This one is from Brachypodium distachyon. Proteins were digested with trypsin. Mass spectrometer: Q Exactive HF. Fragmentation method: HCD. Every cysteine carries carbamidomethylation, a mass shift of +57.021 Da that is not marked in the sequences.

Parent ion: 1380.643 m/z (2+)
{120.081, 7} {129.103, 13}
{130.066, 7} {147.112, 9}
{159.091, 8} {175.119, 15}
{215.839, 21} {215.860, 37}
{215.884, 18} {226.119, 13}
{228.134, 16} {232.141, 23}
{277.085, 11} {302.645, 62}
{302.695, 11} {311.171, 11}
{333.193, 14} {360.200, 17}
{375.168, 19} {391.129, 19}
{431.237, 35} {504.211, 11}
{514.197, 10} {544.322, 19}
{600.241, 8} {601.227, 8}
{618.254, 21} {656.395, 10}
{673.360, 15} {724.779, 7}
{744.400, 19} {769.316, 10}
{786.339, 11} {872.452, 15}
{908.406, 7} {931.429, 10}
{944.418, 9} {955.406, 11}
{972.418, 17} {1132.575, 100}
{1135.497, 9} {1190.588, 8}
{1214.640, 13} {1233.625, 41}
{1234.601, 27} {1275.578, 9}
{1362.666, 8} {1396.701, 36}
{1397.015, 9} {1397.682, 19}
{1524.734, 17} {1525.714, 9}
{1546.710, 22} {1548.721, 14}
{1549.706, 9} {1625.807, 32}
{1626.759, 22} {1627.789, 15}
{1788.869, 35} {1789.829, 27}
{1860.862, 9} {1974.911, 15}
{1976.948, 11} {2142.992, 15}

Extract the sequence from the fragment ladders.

From precursor m/z 1380.643 and charge 2+, the neutral mass comes to 2759.271 Da.

The y series is read from the C-terminus and starts from water plus a proton (19.018):
y1 175.119: +156.101 = R
y2 232.141: +57.022 = G
y3 360.200: +128.059 = Q
y4 431.237: +71.037 = A
y5 544.322: +113.085 = L/I
y6 673.360: +129.038 = E
y7 744.400: +71.040 = A
y8 872.452: +128.052 = Q
y10 1132.575: +260.123 = a gap that may be L/I + M(+15.99), or P + Y (this step gives no order)
y11 1233.625: +101.050 = T
y12 1396.701: +163.076 = Y
y14 1625.807: +229.106 = a gap that may be Q + T (this step gives no order)
y15 1788.869: +163.062 = Y
From the final y ion to the whole peptide (MH+): 971.41 = a stretch that the mass alone does not identify

Take a proton (1.007) as the start and read the b series from the N-terminus:
b2 228.134: +227.127 = a gap that may be A + R, or L/I + N, or Q + V (this step gives no order)
b3 375.168: +147.034 = M(+15.99)
b4 504.211: +129.043 = E
b5 618.254: +114.043 = N
b7 786.339: +168.085 = a gap that may be A + P (this step gives no order)
b8 972.418: +186.079 = W
b9 1135.497: +163.079 = Y

Result: <gap 227.127>M(+15.99)EN<gap 168.085>WY<gap 229.106>YT<gap 260.123>QAELAQGR, incomplete where a mass is shown. Read L as L or I.

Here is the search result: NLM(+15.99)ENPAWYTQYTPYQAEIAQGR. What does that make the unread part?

227.127 Da is NL, whose residues add up to 227.127.
168.085 Da is PA, whose residues add up to 168.090.
229.106 Da is TQ, whose residues add up to 229.106.
260.123 Da is PY, whose residues add up to 260.116.
Its calculated mass is 2759.265 Da, and the precursor gives 2759.271.

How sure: very strong
Annotated peaks: immonium W = 159.09, y1 = 175.12, b2 = 228.13, y2 = 232.14, internal M(+15.99)E = 277.09, b3-CH4SO = 311.17, y3 = 360.20, b3 = 375.17, internal M(+15.99)EN = 391.13, y4 = 431.24, b4 = 504.21, y5 = 544.32, b5-H2O = 600.24, b5-NH3 = 601.23, b5 = 618.25, y6 = 673.36, y7 = 744.40, b7-NH3 = 769.32, b7 = 786.34, y8 = 872.45, b8-NH3 = 955.41, b8 = 972.42, y10 = 1132.58, b9 = 1135.50, y11 = 1233.63, y12 = 1396.70, y13 = 1524.73, y14 = 1625.81, y15 = 1788.87, y16 = 1974.91, y18 = 2142.99